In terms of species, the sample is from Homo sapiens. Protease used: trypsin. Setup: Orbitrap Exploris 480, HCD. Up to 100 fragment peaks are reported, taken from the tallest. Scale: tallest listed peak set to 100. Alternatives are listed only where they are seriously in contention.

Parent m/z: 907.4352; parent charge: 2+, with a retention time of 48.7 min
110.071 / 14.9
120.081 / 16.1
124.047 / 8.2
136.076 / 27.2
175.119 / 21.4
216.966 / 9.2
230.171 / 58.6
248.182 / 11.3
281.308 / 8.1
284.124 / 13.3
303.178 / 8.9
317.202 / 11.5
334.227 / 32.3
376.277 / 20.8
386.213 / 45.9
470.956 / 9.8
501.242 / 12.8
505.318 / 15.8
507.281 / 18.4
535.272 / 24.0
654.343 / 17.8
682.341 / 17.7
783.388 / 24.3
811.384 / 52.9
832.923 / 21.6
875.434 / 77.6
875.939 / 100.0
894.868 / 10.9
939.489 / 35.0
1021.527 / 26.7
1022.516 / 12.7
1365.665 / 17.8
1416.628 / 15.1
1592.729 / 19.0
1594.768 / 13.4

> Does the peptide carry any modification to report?
Yes, record a TMT 6/10/11-plex tag on the N-terminus, dioxidation on W2 and oxidation on M10.

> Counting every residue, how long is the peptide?
12 residues long.

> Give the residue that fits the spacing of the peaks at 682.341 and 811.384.
Here the gap is 129.043, a match for glutamate (E) with its residue mass of 129.043.

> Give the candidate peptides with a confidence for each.
(tmt)-SW(diox)FEPLVEDM(ox)QR
Certainty: fairly confident, 90%
Other candidates: none in contention

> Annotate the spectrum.
m/z 120.08: immonium F
m/z 175.12: y_1
m/z 230.17: cleaved tag
m/z 303.18: y_2
m/z 317.20: b_1
m/z 386.21: y_3-CH4SO
m/z 501.24: y_4-CH4SO
m/z 507.28: a_2
m/z 535.27: b_2
m/z 654.34: a_3
m/z 682.34: b_3
m/z 783.39: a_4
m/z 811.38: b_4
m/z 875.43: precursor-CH4SO++
m/z 875.94: precursor-CH4SO++ isotope
m/z 939.49: y_8-CH4SO
m/z 1021.53: b_6